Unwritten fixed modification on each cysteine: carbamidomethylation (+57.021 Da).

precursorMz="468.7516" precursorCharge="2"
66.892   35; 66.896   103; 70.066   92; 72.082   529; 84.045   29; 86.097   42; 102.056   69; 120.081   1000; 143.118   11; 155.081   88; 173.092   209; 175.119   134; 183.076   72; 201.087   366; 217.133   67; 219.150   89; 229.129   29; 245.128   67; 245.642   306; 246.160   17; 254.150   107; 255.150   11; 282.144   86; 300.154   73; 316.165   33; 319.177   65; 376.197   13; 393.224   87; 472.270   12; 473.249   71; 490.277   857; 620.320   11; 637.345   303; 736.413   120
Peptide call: EAVFPFAR
Confidence: 99%
Chemical formula: C45H65N11O11; Precursor error: +2.3 ppm; Explained intensity: 90%; Bonds covered: 5 of 7; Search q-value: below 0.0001; Protein: Carbamoyl phosphate synthase large chain (carB, Q9A4D6); Taxon: Caulobacter vibrioides; Neutral mass: 935.489 Da; Order taken from the database: E1-A2, F6-A7
Assigned peaks:
175.12	y1
393.22	y3
490.28	y4
245.64	y4²⁺
637.35	y5
319.18	y5²⁺
736.41	y6
201.09	b2
300.15	b3
229.13	y2-NH3
376.20	y3-NH3
473.25	y4-NH3
620.32	y5-NH3
183.08	b2-H2O
282.14	b3-H2O
102.06	a1
173.09	a2
217.13	int. FP-CO
245.13	int. FP
316.17	int. PFA
70.07	Imm-P
72.08	Imm-V
84.05	Imm-E-H2O
120.08	Imm-F

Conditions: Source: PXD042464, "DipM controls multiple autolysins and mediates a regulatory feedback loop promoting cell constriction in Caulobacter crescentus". Sample organism: Caulobacter vibrioides. The enzyme used for digestion was trypsin. Acquired on Q Exactive Plus with HCD.